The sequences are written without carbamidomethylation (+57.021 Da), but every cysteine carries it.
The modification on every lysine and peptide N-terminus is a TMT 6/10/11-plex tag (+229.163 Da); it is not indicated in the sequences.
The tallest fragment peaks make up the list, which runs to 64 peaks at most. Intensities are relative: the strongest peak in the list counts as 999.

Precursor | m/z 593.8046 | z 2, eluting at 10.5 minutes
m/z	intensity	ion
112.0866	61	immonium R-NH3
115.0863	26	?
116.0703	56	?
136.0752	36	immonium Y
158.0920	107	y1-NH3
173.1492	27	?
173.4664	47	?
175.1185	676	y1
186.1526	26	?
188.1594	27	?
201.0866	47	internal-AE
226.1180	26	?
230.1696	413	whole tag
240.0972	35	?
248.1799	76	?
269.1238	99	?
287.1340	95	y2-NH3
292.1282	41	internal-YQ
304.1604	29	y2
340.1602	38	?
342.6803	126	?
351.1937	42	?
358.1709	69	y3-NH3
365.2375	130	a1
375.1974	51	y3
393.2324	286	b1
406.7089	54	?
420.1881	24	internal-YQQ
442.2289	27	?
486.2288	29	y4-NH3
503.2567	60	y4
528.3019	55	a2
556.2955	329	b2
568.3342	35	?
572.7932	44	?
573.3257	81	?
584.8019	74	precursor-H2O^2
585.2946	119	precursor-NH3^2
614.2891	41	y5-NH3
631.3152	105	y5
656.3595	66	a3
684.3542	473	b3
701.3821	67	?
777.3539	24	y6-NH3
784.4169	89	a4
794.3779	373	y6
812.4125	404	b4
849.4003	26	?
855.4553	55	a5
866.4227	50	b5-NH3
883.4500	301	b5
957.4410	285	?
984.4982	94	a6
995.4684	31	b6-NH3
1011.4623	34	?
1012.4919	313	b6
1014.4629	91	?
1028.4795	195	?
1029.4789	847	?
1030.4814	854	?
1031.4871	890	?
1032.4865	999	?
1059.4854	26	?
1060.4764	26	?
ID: YYQQAER (confident, 99%)
Molecular formula: C50[13C]4H80N13[15N]O16
Bonds covered: 6 of 6
From protein: NADH-ubiquinone oxidoreductase-like protein (CTHT_0011100, G0S0S8)
Protein positions: 171-177
Taxon: Chaetomium thermophilum
Order not fixed by the main ion series: none

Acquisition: Organism: Thermochaetoides thermophila. The peptides come from proteins digested with trypsin. Fragment spectra were generated by HCD and measured on Q Exactive Plus.